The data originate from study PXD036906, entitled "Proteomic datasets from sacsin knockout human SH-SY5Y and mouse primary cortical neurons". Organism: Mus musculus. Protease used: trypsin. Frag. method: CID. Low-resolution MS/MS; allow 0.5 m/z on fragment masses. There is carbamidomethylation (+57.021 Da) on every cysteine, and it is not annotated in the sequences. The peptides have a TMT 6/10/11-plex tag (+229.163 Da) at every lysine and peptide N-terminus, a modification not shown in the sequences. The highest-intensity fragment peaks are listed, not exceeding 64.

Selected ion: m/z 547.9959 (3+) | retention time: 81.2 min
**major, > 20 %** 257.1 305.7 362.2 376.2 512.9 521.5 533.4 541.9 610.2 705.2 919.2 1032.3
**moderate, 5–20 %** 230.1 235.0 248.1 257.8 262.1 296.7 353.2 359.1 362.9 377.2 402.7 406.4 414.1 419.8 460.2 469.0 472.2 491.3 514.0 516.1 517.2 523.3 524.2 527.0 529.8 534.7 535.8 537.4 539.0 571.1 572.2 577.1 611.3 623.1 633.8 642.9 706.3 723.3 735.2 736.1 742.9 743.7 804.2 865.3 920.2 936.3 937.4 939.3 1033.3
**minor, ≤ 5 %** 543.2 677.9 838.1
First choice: AIYQVDLPHK
Confidence in the match: 99%
Formula: C71[13C]8H126N16[15N]2O19
Matched intensity: 73%
Bond coverage: 8 of 9
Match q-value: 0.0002
Species: Mus musculus
Observed mass: 1640.966 Da
Peak annotations: y1 = 376.2, y2 = 512.9, y2^2+ = 257.1, y3 = 610.2, y3^2+ = 305.7, y4 = 723.3, y4^2+ = 362.2, y5^2+ = 419.8, y6 = 937.4, y6^2+ = 469.0, y7^2+ = 533.4, b2 = 414.1, b3 = 577.1, b4 = 705.2, b5 = 804.2, b5^2+ = 402.7, b6 = 919.2, b7 = 1032.3, b9^2+ = 633.8, y1-NH3 = 359.1, b6^2+ or y6-H2O^2+ = 460.2, precursor-H2O^3+ = 541.9, y1 13C = 377.2, y2 13C = 514.0, y3 13C = 611.3, b6 13C = 920.2, b7 13C = 1033.3